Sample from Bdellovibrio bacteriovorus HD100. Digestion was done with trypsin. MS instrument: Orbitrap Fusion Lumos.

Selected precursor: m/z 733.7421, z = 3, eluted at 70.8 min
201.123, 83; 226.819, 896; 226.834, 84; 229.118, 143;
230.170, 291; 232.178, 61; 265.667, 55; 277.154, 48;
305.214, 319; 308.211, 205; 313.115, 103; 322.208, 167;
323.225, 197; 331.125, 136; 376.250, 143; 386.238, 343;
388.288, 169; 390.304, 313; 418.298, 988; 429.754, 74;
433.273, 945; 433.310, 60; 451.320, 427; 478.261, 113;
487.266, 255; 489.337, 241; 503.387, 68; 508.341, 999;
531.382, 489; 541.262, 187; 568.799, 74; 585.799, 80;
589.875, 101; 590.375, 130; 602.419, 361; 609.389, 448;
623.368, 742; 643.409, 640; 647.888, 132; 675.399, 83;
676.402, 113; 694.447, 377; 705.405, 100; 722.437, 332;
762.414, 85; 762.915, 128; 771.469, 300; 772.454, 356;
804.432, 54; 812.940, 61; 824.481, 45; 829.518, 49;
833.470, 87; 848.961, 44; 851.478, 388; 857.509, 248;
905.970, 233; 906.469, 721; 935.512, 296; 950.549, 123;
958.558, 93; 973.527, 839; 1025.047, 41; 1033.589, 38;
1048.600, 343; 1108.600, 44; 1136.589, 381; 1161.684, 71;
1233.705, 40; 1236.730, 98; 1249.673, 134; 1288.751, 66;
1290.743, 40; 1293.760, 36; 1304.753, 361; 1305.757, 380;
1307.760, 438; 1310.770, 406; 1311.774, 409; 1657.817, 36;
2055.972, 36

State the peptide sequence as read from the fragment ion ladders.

The precursor's neutral mass is 2198.204 Da, given m/z 733.7421 and charge 3+.

Reading the y ions from the C-terminus, with water plus a proton (19.018) as the start:
y1 451.320: +432.302 = K(+304.21)
y2 508.341: +57.021 = G
y3 623.368: +115.027 = D
y4 722.437: +99.069 = V
y5 851.478: +129.041 = E
y6 950.549: +99.071 = V
End of the y ladder to MH+: 1248.66 = an open gap

b series, read from the N-terminus, starting from a proton (1.007):
b1 433.273: +432.266 = Q with the terminal +304.21
b3 643.409: +210.136 = a gap that fits L/I + P (order open)
b4 771.469: +128.060 = Q
b6 973.527: +202.058 = a gap that fits A + M, or C + V, or D + S (order open)
b7 1136.589: +163.062 = Y
b8 1249.673: +113.084 = L/I

Together the steps give [+304.2071]-Q[gap 210.136]Q[gap 202.058]YLVEVDGK[+304.2071], with each open stretch written as its mass. L stands for leucine or isoleucine, which have the same mass.

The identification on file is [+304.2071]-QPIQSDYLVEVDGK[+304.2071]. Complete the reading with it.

PI accounts for the 210.136 gap (calc. 210.137).
SD accounts for the 202.058 gap (calc. 202.059).
Total: 2198.208 Da calculated, 2198.204 Da from the precursor.

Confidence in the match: high
Annotated peaks:
305.214  cleaved tag
313.115  int(QSD-H2O)
331.125  int(QSD)
433.273  b1
433.310  y1-H2O
451.320  y1
508.341  y2
541.262  int(PIQSD)
623.368  y3
643.409  b3
705.405  y4-NH3
722.437  y4
771.469  b4
833.470  y5-H2O
851.478  y5
950.549  y6
973.527  b6
1108.600  a7
1136.589  b7
1249.673  b8
Probable co-eluting peptide: [+304.2071]-ILYYTGK[+304.2071] (2+), giving b2 531.382, y3 609.389, b3 694.447, y4 772.454, b4 857.509, y5 935.512, b5 958.558, y6 1048.600